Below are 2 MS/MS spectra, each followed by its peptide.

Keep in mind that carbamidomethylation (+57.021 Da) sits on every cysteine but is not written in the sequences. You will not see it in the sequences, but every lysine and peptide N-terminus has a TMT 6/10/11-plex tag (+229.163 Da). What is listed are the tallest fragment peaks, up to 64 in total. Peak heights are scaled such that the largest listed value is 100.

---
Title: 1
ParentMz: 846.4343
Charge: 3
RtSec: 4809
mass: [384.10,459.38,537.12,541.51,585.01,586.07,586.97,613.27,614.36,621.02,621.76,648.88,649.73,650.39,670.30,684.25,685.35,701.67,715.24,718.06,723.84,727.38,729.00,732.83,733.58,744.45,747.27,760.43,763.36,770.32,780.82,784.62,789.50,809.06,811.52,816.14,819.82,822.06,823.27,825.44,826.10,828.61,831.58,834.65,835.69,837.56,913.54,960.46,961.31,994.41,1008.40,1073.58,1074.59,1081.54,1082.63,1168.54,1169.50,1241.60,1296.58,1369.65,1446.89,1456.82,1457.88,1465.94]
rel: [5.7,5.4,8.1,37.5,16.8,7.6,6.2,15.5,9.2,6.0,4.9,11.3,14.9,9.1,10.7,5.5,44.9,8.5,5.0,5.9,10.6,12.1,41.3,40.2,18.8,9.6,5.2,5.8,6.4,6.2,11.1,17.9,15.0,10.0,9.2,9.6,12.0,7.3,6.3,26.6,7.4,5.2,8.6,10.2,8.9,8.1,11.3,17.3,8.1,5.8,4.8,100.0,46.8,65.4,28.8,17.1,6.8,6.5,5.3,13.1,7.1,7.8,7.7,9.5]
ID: MELDLELPAGASPAEGGGPGGGGLR
Reliability: high, 99%
Mods: only the fixed ones | Calculated monoisotopic mass: 2536.2794 Da | Error: +0.6 ppm | Share of listed intensity explained: 66% | Protein match: P2R1A-PPP2R2A-interacting phosphatase regulator 1 (Pabir1, Q9DB52) | Protein positions: 6-30
Labelled peaks: 459.38 (y5), 613.27 (y7 +PG), 670.30 (y8 +G), 727.38 (y9 +G), 913.54 (y11 +EG), 1081.54 (y13 +PA), 541.51 (y13(2+)), 1168.54 (y14 +S), 585.01 (y14(2+)), 1296.58 (y16 +GA), 648.88 (y16(2+)), 684.25 (y17(2+) +A), 732.83 (y18(2+) +P), 789.50 (y19(2+) +L), 831.58 (b5), 960.46 (b6 +E), 1073.58 (b7 +L), 1241.60 (b9 +PA), 1369.65 (b11 +GA), 685.35 (b11(2+)), 1456.82 (b12 +S), 729.00 (b12(2+)), 723.84 (y18-H2O(2+)), 961.31 (b6 iso1), 1074.59 (b7 iso1), 1082.63 (y13 iso1), 1169.50 (y14 iso1), 1457.88 (b12 iso1)

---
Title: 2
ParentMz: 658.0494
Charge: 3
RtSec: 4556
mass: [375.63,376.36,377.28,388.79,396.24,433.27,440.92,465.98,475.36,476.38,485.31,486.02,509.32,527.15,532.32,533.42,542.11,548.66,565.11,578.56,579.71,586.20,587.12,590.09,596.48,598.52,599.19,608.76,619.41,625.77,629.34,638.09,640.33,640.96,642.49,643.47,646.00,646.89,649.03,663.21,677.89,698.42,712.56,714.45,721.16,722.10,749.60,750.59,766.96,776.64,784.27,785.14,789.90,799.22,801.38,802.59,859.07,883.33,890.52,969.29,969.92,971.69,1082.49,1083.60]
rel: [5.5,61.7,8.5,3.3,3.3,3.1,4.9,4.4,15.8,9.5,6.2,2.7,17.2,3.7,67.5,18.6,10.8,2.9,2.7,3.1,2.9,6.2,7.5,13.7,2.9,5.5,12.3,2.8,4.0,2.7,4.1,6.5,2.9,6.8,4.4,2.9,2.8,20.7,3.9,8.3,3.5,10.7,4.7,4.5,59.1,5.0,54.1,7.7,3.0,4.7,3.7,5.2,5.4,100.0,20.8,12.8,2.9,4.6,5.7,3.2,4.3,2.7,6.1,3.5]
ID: GGLEAGSPAINLMGVK
Reliability: high, 99%
Mods: only the fixed ones | Calculated monoisotopic mass: 1971.1229 Da | Error: +1.8 ppm | Share of listed intensity explained: 66% | Protein match: Protein mono-ADP-ribosyltransferase PARP9 (Parp9, Q8CAS9) | Protein positions: 516-531
Labelled peaks: 376.36 (y1 +K), 475.36 (y2 +V), 532.32 (y3 +G), 663.21 (y4 +M), 890.52 (y6 +NL), 714.45 (b6), 801.38 (b7 +S), 1082.49 (b10 +PAI), 542.11 (b10(2+)), 599.19 (b11(2+) +N), 721.16 (b13(2+) +LM), 749.60 (b14(2+) +G), 799.22 (b15(2+) +V), 590.09 (b11-H2O(2+)), 377.28 (y1 iso1), 533.42 (y3 iso1), 1083.60 (b10 iso1)

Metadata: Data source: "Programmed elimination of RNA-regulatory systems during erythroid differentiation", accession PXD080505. The study covers Homo sapiens and Mus musculus. The study asks how the CTLH (GID) ubiquitin ligase complex, directed by YPEL5, eliminates RNA-regulatory proteins during late erythropoiesis. These runs are the 12 basic reversed-phase fractions of one TMT-multiplexed proteomics experiment on sorted blood reticulocytes, apparently comparing mice deficient in UBE2H or MAEA (CTLH pathway components) with controls. Sorted reticulocytes lysed in urea, reduced/alkylated, chloroform-methanol precipitated, Trypsin/LysC digested, TMT labeled, pooled, basic pH reversed-phase fractionated (12 fractions), nanoLC on Accucore C18, Orbitrap Lumos/Ascend with FAIMS in SPS-MS3 mode. The sample: material: sorted blood reticulocytes; method: TMT multiplexed, SPS-MS3 with FAIMS; fraction: BPRP fraction 12. Digestion of the proteins employed trypsin. Fragmentation mode: CID. Fragment masses are of low resolution, good to about 0.5 m/z.